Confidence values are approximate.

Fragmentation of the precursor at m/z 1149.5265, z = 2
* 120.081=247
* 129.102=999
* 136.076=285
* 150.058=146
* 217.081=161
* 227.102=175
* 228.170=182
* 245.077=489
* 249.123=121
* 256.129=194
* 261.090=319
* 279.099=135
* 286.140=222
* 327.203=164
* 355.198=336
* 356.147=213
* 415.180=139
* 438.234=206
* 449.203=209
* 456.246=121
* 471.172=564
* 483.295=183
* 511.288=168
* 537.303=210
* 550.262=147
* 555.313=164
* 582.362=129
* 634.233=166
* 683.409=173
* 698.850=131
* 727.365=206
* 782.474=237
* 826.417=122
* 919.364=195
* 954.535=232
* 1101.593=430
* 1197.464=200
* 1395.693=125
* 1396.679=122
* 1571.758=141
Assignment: VKPSAVTVGDFPEEDYGLDEM (prob. 0.99)
Calculated monoisotopic mass: 2297.0409 Da | Error: -1.1 ppm | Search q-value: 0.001 | Protein match: Tubulin-folding cofactor B (Tbcb, Q9D1E6) | Position in protein: 224-244 | Measured neutral mass: 2297.038 Da
Fragment matches: 471.172 is internal PEED, 1101.593 is b11, 355.198 is internal PSAV, 261.090 is y2-H2O, 136.076 is Y immonium, 120.081 is F immonium, 782.474 is b8, 954.535 is b10, 286.140 is internal GLD, 356.147 is internal PEE, 449.203 is internal DYGL, 1197.464 is y10, 256.129 is internal PSA, 483.295 is b5, 228.170 is b2, 683.409 is b7, 634.233 is internal PEEDY, 555.313 is internal PSAVTV, 150.058 is y1, 1571.758 is b15, 415.180 is internal GLDE, 279.099 is y2, 582.362 is b6, 456.246 is internal PSAVT

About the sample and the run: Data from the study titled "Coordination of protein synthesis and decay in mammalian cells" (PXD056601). Organism: Mus musculus. Digestion of the proteins employed trypsin. Instrument: Orbitrap Exploris 480 (fragmentation by HCD).